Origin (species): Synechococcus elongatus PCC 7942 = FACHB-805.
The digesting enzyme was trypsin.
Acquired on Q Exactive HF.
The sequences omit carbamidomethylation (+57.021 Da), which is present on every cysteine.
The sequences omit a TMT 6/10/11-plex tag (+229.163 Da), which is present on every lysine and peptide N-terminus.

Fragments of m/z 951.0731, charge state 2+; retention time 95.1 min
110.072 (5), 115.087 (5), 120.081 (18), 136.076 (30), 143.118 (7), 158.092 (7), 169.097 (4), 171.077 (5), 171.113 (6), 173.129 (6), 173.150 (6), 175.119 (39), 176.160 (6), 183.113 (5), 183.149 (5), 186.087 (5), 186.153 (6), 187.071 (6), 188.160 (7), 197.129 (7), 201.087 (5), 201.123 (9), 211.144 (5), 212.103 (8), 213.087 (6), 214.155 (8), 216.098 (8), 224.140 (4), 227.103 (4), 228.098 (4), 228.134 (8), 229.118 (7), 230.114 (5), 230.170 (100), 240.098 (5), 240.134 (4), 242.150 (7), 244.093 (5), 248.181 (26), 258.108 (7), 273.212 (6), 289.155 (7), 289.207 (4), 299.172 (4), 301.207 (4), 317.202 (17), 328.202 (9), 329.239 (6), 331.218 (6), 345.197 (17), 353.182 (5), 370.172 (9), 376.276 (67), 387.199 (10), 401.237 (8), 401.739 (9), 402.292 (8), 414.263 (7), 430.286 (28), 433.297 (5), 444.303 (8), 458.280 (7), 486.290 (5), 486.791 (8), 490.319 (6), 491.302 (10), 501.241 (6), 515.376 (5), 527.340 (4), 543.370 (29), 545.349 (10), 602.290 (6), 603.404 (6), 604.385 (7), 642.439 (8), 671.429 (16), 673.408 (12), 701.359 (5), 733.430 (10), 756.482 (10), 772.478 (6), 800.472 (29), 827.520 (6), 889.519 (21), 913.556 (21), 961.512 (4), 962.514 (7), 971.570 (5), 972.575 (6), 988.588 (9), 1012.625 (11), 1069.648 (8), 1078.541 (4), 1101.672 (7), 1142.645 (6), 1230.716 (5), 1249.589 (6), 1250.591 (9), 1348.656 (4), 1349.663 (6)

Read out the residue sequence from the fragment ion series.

The 2+ precursor ion, m/z 951.0731, has neutral mass 1900.132 Da.

Start at 19.018 (water plus a proton) and follow the y series from the C-terminus:
y1 376.276: +357.258 = K(+229.16)
y2 491.302: +115.026 = D
y3 604.385: +113.083 = L/I
y4 733.430: +129.045 = E
y? 889.519: +156.089 = a mass that would fit R, or G + V
y? 988.588: +99.069 = V
y? 1101.672: +113.084 = L/I
y? 1230.716: +129.044 = E
Step from the final y ion to the whole peptide (MH+): 670.42 = an unassigned stretch

The b-ion series, read from the N-terminus, with a start of 1.007 (one proton):
b1 317.202: +316.195 = S with the terminal +229.16
b2 430.286: +113.084 = L/I
b3 543.370: +113.084 = L/I
b4 671.429: +128.059 = Q
b5 800.472: +129.043 = E
b6 913.556: +113.084 = L/I
b7 1012.625: +99.069 = V
b8 1069.648: +57.023 = G

Between the cleavages of b 1069.648 and y 733.430, by the precursor mass: 99.07 = V

So the match is SLLQELVGVELDK, and its mass works out to 1900.129 Da. Caveat: nothing in these steps tells L from I.

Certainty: 99%
Assigned peaks: 230.170: tag ion, 289.207: a1, 317.202: b1, 376.276: y1, 402.292: a2, 430.286: b2, 491.302: y2, 515.376: a3, 543.370: b3, 604.385: y3, 671.429: b4, 733.430: y4, 772.478: a5, 800.472: b5, 889.519: y6, 913.556: b6, 971.570: y7-NH3, 988.588: y7, 1012.625: b7, 1069.648: b8, 1101.672: y8, 1230.716: y9
Looks chimeric with: TLTQQLGSTVQLVGDDLFVTNPDR, charge 3, m/z 949.51; its peaks: 175.119: y1, 387.199: y3, 444.303: b2, 501.241: y4, 545.349: b3, 602.290: y5, 673.408: b4, 701.359: y6, 961.512: y8